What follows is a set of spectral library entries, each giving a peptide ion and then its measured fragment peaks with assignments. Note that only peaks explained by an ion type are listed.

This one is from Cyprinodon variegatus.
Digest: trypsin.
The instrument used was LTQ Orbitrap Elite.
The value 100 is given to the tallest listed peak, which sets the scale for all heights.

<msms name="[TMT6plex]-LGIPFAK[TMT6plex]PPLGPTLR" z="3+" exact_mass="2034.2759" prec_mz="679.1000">
<mz>175.119 230.170 256.130 315.259 343.255 400.275 485.364 513.360 673.427 753.458 757.475 761.972 828.511 833.484 850.515 1185.775</mz>
<abundance>14.4 100.0 8.5 9.0 13.0 37.7 36.6 28.3 8.1 8.9 14.0 9.9 8.8 22.4 42.1 34.8</abundance>
<ion>"y1" "cleaved tag" "internal GPT" "a1" "b1" "b2" "a3" "b3" "parent-NH3+++" "y7" "b5" "y12++" "b6" "y8-NH3" "y8" "b7"</ion>
</msms>
Estimated probability: 99%

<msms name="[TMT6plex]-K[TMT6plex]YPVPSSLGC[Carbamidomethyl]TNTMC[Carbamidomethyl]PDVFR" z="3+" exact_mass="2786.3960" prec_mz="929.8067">
<mz>133.043 158.092 175.119 213.087 230.170 272.124 294.218 305.161 312.157 322.188 397.187 421.255 424.276 559.435 587.428 633.336 722.494 750.489 793.361 918.610 924.403 946.611 1130.696 1217.726 1240.551 1457.593 1841.784</mz>
<abundance>7.1 5.3 11.5 7.3 19.2 5.9 10.9 7.8 6.9 9.5 6.4 23.1 10.8 5.6 16.6 17.8 30.8 82.2 12.1 100.0 9.5 65.6 16.6 16.5 8.2 20.4 31.3</abundance>
<ion>"imm(C(cam))" "y1-NH3" "y1" "internal PD" "cleaved tag" "internal PSS" "b1++" "y2-NH3" "internal PDV" "y2" "y6++" "y3" "b3++" "a1" "b1" "y5" "a2" "b2" "y6" "a4" "y7" "b4" "b6" "b7" "y10" "y12" "y16"</ion>
</msms>
Estimated probability: 99%

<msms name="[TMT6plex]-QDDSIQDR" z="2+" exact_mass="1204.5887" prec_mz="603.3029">
<mz>112.087 158.092 175.119 230.171 330.235 401.178 418.205 473.261 588.282 618.319 675.312 733.348 760.403 788.395 1205.594</mz>
<abundance>12.9 8.5 100.0 39.1 14.2 17.5 13.3 10.1 67.8 73.8 69.4 46.6 20.6 17.1 79.1</abundance>
<ion>"imm(R-NH3)" "y1-NH3" "y1" "cleaved tag" "a1" "y3-NH3" "y3" "b2" "b3" "y5" "b4" "y6" "a5" "b5" "parent"</ion>
</msms>
Estimated probability: 95%

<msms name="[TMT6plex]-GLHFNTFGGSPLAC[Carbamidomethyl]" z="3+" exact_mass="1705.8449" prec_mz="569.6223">
<mz>110.071 120.081 133.043 179.049 230.170 250.086 269.170 342.706 399.726 400.274 509.337 523.785 537.335 552.296 580.803 615.316 684.401 798.444 881.483 899.495 1420.649</mz>
<abundance>9.1 20.3 16.4 100.0 8.7 15.2 27.6 7.3 54.8 19.8 9.1 6.9 35.4 8.1 20.0 9.2 11.2 18.3 80.1 38.5 9.5</abundance>
<ion>"imm(H)" "imm(F)" "imm(C(cam))" "y1" "cleaved tag" "y2" "b3++" "b4++" "b5++" "b2" "a3" "b7++" "b3" "b8++" "b9++" "b10-H2O++" "b4" "b5" "b6-H2O" "b6" "y13"</ion>
</msms>
Estimated probability: 99%